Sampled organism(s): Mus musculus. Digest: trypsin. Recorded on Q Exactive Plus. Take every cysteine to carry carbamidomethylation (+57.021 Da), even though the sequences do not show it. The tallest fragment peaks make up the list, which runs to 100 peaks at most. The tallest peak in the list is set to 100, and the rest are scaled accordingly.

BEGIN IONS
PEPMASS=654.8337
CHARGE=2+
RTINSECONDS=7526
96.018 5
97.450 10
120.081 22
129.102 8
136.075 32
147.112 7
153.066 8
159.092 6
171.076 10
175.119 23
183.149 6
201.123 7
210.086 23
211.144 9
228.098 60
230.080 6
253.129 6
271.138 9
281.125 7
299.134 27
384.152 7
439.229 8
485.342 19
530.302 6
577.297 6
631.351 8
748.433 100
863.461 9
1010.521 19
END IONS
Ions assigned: 175.119 is y1 +R; 748.433 is y6; 863.461 is y7 +D; 1010.521 is y8 +F; 171.076 is b2 +(ac)-AG; 228.098 is b3 +G; 299.134 is b4 +A; 153.066 is b2-H2O; 210.086 is b3-H2O; 281.125 is b4-H2O; 271.138 is a4; 120.081 is imm. F; 136.075 is imm. Y
Potential peptides:
1. (ac)-AGGAFDPYTLVR | strong, 85%
Chemical formula: C60H89N15O18
Share of listed intensity explained: 74%
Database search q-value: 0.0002
Taxon: Mus musculus
Precursor neutral mass: 1307.653 Da
Residues the ladder does not order: A1-G2, P7-V11